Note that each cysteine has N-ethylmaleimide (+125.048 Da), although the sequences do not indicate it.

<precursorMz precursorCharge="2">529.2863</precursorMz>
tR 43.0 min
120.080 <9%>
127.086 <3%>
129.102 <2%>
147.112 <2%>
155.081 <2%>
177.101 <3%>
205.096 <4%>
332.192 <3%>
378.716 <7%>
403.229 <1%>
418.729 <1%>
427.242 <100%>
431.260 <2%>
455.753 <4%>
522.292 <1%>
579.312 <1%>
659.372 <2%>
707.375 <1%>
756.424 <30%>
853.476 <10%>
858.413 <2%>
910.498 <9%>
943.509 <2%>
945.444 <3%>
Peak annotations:
ion	m/z
y1	147.112
y3	332.192
y4	431.260
y6	659.372
y7	756.424
y7²⁺	378.716
y8	853.476
y8²⁺	427.242
y9	910.498
y9²⁺	455.753
b2	205.096
y1-H2O	129.102
y8-NH3²⁺	418.729
a2	177.101
int GP-CO	127.086
int GP	155.081
int PPEVV	522.292
int PPEVVG	579.312
immonium F	120.080
Ranking: {"FGPPEVVGQK": "high"}
Mods: none; Formula: C49H76N12O14; Calculated monoisotopic mass: 1056.5604 Da; Explained intensity: 96%; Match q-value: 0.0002; Neutral mass: 1056.558 Da; Residues whose order the peaks leave open: E5-V6, G8-Q9

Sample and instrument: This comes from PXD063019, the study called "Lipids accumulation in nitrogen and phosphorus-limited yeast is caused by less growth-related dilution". Organisms in this study: Yarrowia lipolytica and Rhodotorula toruloides. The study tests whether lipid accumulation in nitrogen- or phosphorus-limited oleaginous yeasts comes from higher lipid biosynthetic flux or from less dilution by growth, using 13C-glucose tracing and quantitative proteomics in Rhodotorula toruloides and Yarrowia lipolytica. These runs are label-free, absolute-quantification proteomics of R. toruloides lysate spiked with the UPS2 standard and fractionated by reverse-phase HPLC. The sample: strain: IFO0880; material: cells; method: label-free data-dependent acquisition, Orbitrap Fusion Lumos. Peptides were produced with trypsin as the protease. The method of fragmentation was HCD.